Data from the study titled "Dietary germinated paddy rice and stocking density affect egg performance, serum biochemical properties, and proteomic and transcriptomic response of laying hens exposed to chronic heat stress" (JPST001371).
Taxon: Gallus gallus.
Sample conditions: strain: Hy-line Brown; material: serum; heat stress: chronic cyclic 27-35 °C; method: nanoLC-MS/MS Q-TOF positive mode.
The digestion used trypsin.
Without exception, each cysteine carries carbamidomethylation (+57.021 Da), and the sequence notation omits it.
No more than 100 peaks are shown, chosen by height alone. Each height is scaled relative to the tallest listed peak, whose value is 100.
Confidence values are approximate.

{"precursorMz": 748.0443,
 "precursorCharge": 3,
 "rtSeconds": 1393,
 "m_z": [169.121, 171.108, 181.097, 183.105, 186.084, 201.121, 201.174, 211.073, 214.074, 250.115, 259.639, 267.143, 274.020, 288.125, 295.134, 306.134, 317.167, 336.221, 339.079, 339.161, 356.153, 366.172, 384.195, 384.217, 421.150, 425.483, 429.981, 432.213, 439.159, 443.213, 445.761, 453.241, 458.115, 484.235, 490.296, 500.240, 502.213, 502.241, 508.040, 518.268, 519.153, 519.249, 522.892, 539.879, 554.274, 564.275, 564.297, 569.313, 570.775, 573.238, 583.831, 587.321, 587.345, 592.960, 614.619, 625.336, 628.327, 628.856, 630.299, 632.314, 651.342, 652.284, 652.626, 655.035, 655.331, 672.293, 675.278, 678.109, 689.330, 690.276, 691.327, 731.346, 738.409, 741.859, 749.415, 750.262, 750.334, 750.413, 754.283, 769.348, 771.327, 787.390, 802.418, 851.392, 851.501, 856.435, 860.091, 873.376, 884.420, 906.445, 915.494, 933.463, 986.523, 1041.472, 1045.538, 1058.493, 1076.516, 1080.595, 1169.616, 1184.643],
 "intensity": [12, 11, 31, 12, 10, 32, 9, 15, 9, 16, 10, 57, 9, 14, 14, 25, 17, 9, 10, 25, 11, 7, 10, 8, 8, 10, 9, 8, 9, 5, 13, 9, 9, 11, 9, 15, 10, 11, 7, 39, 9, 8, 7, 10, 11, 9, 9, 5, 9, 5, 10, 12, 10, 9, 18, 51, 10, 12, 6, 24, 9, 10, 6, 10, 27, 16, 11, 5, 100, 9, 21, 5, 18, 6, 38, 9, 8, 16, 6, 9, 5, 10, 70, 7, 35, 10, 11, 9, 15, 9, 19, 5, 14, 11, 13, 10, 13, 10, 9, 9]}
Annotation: 259.64: y4++ | 267.14: a2 | 295.13: b2 | 366.17: b3 | 432.21: int FGNL | 518.27: y4 | 583.83: y11-H2O++ | 625.34: y6-CH4SO | 632.31: y5 | 672.29: y6-NH3 | 689.33: y6 | 738.41: y7-CH4SO | 754.28: b7-NH3 | 771.33: b7 | 802.42: y7 | 851.50: y8-CH4SO | 856.44: a8 | 884.42: b8 | 915.49: y8 | 986.52: y9 | 1041.47: b10-NH3 | 1058.49: b10 | 1184.64: y11
Best hit: FFASFGNLSSPTAILGNPM(+15.99)VR (0.98)
Modifications: oxidation on M19
Elemental formula: C102H156N26O29S
Mass error: -6.3 ppm
Intensity explained: 39%
Bonds covered: 11 of 20
Measured neutral mass: 2241.111 Da
Stretches of unproven order: S4-N7, P11-T12, P18-R21